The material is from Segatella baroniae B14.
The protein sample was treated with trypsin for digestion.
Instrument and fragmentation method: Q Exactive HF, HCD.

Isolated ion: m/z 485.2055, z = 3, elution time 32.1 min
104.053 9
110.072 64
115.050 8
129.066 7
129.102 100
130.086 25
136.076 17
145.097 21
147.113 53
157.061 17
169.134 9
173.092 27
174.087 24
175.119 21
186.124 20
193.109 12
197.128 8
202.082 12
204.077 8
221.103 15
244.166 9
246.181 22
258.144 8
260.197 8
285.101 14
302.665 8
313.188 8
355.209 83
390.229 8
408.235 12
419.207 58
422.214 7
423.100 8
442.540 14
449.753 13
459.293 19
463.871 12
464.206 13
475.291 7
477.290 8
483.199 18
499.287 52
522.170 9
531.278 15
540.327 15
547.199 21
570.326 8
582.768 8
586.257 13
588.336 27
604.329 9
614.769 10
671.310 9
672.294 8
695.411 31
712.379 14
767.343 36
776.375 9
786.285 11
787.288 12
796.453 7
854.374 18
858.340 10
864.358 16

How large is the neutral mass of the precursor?
The value is 1452.595 Da, the product of (m/z − 1.00728) and 3.

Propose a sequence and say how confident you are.
HM[Oxidation]FDMGDGKPM[Oxidation]R (confidence 99%)

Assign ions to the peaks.
104.053,Imm-M
110.072,Imm-H
175.119,y1
221.103,b2-CH4SO
285.101,b2
302.665,y5(2+)
355.209,y3-CH4SO
419.207,y3
463.871,precursor-CH4SO(3+)
464.206,precursor-CH4SO(3+) 13C
483.199,b4-CH4SO
540.327,y5-CH4SO
547.199,b4
604.329,y5
712.379,y7-CH4SO
776.375,y7
786.285,b7-CH4SO

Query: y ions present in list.
y1, y3, y5 and y7.

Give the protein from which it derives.
Uncharacterized protein (PBR_1730, D8DW09), residues 224 to 235.

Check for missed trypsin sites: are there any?
Missed sites: 0.

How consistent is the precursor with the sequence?
The calculated m/z comes out at 485.2056, for an error of -0.1 ppm.